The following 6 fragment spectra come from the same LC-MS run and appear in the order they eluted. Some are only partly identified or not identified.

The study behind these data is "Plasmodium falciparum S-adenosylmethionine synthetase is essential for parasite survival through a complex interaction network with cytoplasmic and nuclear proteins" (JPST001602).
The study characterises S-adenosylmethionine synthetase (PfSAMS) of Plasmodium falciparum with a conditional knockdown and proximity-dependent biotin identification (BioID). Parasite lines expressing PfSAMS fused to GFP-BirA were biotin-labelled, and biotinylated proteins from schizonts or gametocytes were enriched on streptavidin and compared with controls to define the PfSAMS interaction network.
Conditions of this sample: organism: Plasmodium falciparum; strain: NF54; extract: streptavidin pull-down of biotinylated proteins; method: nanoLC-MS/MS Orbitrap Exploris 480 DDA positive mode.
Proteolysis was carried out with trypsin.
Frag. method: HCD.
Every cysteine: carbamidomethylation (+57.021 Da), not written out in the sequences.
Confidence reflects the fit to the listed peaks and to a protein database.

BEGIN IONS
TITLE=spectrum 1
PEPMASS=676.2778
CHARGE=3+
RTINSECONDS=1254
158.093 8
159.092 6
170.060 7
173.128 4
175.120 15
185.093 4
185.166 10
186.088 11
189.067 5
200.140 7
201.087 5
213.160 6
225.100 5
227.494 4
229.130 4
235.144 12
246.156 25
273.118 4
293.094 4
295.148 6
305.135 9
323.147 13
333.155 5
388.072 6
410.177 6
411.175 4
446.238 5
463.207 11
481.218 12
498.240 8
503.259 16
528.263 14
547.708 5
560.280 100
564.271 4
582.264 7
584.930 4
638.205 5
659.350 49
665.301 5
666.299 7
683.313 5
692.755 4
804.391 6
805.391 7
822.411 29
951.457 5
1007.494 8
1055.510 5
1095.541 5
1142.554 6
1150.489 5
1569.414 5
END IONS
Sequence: unknown
Observed mass: 2025.812 Da

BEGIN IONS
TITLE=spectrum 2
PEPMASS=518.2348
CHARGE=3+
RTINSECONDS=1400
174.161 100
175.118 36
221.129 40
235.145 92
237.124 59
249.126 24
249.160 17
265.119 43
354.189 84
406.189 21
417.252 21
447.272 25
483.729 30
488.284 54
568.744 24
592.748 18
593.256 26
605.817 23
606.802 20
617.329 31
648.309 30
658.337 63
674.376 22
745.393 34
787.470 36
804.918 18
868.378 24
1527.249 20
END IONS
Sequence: no peptide assigned
Observed mass: 1551.683 Da

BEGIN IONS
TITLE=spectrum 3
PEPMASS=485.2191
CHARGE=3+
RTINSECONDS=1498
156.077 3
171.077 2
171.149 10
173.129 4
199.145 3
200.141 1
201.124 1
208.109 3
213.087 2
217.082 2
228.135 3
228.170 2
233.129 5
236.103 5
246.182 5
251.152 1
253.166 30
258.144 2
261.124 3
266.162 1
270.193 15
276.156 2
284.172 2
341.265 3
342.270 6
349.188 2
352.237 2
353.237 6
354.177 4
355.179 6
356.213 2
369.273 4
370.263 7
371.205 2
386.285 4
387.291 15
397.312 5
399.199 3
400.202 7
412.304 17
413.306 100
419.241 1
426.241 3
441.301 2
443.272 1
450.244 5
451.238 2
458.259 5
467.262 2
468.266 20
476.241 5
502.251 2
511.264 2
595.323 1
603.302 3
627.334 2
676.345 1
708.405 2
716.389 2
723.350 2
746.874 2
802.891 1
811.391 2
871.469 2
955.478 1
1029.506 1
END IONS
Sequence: no peptide assigned
Observed mass: 1452.635 Da

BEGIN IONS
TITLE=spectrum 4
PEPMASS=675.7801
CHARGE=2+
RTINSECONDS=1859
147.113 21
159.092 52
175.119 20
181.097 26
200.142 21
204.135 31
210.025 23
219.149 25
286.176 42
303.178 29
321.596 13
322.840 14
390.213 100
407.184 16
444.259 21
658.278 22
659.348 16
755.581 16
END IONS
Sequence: not identified
Observed mass: 1349.546 Da

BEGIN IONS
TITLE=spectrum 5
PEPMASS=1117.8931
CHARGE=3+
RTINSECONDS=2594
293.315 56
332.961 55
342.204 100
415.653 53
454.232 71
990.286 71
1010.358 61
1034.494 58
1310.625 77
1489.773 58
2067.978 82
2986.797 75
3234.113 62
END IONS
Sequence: LIDIYNPENIVYGGWDINNMNLKDCLVR
How sure: 0.60
Not ruled out: another sequence or form (0.40)
Observed mass: 3350.657 Da
Assigned peaks: y12 1489.773; y17 2067.978; y17++ 1034.494; y22++ 1310.625; b3 +LID 342.204; int(PENI) 454.232

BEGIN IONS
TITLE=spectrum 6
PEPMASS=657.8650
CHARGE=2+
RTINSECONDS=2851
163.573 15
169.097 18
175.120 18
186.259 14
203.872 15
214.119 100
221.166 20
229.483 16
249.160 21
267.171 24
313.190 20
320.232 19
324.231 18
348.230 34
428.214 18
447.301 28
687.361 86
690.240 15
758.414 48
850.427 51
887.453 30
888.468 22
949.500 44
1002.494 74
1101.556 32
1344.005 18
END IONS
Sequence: no peptide assigned
Observed mass: 1313.715 Da